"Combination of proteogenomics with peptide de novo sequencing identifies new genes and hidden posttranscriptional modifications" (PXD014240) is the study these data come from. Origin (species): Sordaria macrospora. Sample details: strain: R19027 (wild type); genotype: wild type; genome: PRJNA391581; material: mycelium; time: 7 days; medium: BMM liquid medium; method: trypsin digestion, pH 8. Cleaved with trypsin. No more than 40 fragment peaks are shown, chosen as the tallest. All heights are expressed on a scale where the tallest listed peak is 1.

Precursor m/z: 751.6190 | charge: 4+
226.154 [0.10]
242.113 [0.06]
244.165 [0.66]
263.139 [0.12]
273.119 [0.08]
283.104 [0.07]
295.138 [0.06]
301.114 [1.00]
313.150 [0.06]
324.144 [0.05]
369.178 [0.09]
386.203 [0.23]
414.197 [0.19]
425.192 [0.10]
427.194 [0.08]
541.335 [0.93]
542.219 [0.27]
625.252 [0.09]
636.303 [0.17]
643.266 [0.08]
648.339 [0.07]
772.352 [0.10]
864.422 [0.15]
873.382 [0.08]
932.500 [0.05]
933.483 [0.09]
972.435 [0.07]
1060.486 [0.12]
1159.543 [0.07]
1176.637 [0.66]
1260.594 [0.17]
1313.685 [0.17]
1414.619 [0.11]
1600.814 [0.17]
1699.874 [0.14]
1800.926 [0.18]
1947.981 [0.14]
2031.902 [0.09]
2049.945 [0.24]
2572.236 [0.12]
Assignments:
y2+ +PK: 244.165
y5+ +PSL: 541.335
y8+ +YLD: 932.500
y10+ +PF: 1176.637
y11+ +H: 1313.685
y13+ +TW: 1600.814
y14+ +V: 1699.874
y15+ +T: 1800.926
y16+ +F: 1947.981
b3+ +DAN: 301.114
b4+ +I: 414.197
y2-H2O+: 226.154
y11-H2O++: 648.339
y23-H2O+: 2572.236
b3-H2O+: 283.104
a3+: 273.119
a4+: 386.203
internal-PGS: 242.113
internal-PGSA: 313.150
internal-WH: 324.144
internal-TWH: 425.192
internal-PGSAN: 427.194
internal-PGSAND: 542.219
internal-PFYLD: 636.303
Putative peptide: DANIPGSANDTFTVTWHPFYLDPSLPK, probability 90%
Chemical formula: C139H199N33O42 | Explained intensity: 77% | Backbone bonds with an ion: 11 of 26 | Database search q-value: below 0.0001 | Protein: DSBA-like thioredoxin domain-containing protein (SMACR_03660, A0A8S8ZWD3) | Stretches of unproven order: D1-N3, P5-T11, T15-W16, P18-F19, Y20-D22, P23-L25, P26-K27